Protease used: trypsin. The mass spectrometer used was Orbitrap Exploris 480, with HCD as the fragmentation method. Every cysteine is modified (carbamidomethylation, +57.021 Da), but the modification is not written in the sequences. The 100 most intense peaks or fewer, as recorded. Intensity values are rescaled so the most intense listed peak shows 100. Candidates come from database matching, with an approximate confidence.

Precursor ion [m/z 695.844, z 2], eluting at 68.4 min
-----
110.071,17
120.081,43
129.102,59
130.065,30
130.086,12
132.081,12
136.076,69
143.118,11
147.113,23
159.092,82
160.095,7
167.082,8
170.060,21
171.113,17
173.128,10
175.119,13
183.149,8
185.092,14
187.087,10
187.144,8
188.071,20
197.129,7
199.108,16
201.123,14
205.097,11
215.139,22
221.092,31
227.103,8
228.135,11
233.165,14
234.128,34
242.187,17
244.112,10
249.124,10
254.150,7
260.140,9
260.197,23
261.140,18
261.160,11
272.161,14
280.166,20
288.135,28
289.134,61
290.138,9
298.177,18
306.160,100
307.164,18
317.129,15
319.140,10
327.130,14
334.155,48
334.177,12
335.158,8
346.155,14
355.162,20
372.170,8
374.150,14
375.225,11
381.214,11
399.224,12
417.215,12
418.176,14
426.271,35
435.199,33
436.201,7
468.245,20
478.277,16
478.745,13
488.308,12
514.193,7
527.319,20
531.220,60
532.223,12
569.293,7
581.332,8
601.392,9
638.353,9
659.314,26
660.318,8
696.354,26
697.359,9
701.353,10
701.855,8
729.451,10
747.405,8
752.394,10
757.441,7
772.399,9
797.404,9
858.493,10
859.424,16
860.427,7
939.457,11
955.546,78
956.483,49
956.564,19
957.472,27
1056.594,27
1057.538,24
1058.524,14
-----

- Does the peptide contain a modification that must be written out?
  The answer is no.

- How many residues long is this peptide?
  The peptide has 11 residues.

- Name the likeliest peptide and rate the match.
  WFTPSLKPDNW - firm, 99%

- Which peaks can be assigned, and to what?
  a2 = 306.16; Imm-W = 159.09; y4 = 531.22; y8 = 956.48; b2 = 334.16; Imm-F = 120.08; int. PSLK = 426.27; b3 = 435.20; y5 = 659.31; y9 = 1057.54; int. PSL-H2O = 280.17; int. PSL = 298.18; a2 iso1 = 307.16; y7 = 859.42; int. PDN = 327.13; y8(2+) = 478.75; y4 iso1 = 532.22; int. TPSL = 399.22; y1 = 205.10; y8-NH3 = 939.46; y2 = 319.14; y1-H2O = 187.09; int. PSLKPD = 638.35; y6 = 772.40; y5 iso1 = 660.32; b2 iso1 = 335.16; y7 iso1 = 860.43; y4-NH3 = 514.19; b3 iso1 = 436.20; Imm-W iso1 = 160.10